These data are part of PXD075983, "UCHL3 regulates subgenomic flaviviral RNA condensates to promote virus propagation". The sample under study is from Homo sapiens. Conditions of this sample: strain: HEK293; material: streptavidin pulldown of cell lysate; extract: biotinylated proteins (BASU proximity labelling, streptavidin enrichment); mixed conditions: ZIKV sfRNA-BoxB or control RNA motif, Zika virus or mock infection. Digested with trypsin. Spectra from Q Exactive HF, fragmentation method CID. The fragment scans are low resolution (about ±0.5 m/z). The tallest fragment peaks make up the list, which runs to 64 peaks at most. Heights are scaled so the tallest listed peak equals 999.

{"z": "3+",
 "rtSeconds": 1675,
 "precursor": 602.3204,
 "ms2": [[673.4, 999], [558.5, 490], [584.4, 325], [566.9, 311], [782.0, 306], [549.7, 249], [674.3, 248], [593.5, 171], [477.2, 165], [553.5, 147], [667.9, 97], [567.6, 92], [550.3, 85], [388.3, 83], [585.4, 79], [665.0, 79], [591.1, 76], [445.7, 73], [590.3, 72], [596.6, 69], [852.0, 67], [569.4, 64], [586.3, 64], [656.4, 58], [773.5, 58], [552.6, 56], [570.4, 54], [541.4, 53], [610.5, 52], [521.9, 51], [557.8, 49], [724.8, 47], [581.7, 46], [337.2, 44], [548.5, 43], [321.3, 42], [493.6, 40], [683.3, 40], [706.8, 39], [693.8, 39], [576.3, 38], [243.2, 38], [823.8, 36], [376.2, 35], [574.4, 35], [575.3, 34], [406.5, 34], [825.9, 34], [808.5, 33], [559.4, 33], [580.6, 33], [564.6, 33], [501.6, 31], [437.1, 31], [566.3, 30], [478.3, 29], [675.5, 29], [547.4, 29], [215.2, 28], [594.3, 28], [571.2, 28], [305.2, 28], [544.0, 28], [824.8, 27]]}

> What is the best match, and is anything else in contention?
LENNDNK[TMTpro]PVTNSR
Match probability: 0.99

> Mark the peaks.
215.2 a2; 243.2 b2; 376.2 y3; 477.2 y4; 478.3 y4 iso1; 553.5 y7 2+; 566.9 b7 2+; 576.3 y5; 667.9 y9 2+; 673.4 y6; 674.3 y6 iso1; 782.0 y11 2+

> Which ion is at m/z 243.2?
m/z 243.2, ion b2, the first 2 residues (LE), charge 1+.

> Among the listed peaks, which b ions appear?
b2 and b7.